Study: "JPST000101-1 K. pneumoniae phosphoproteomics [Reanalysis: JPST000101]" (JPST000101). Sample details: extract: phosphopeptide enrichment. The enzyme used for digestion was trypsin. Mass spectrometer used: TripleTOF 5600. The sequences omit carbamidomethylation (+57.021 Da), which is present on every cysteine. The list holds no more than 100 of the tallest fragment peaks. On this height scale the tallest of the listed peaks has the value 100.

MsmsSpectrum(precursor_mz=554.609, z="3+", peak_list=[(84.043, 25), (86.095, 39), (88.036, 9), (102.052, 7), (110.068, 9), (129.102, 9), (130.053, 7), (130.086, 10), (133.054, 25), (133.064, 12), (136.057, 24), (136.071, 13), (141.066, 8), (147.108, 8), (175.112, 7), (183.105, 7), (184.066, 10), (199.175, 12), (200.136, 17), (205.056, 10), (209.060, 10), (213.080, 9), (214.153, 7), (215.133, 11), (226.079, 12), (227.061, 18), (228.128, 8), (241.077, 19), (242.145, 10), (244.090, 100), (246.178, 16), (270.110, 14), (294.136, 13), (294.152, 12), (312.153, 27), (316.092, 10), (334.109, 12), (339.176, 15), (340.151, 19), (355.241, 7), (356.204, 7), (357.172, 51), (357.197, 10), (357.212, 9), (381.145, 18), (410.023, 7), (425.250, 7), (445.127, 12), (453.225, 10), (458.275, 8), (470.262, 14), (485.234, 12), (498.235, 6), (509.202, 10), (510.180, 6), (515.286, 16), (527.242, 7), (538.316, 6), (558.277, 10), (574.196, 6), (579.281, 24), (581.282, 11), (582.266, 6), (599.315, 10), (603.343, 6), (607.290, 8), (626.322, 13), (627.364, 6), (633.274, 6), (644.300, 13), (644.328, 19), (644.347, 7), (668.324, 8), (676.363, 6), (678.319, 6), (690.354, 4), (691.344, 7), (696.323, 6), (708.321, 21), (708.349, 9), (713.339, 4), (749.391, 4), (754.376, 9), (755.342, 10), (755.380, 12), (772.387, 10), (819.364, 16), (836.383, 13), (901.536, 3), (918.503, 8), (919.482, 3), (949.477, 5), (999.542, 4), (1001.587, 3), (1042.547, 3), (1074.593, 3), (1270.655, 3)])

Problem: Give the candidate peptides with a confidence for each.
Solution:
1. DQLLENLQEGM(+15.99)EVK - 0.99

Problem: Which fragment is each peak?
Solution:
86.095 → imm L/I
129.102 → y1-H2O+
130.086 → y1-NH3+
226.079 → b2-H2O+
244.090 → b2+
246.178 → y2+
340.151 → b3-NH3+
357.172 → b3+
357.212 → y3-H2O+
470.262 → b4+
485.234 → int ENLQ
515.286 → y5-CH4SO+
579.281 → y5+
581.282 → b5-H2O+
582.266 → b5-NH3+
599.315 → b5+
644.328 → y11-H2O++
696.323 → b6-NH3+
708.321 → y6+
713.339 → b6+
772.387 → y7-CH4SO+
819.364 → y7-NH3+
836.383 → y7+
949.477 → y8+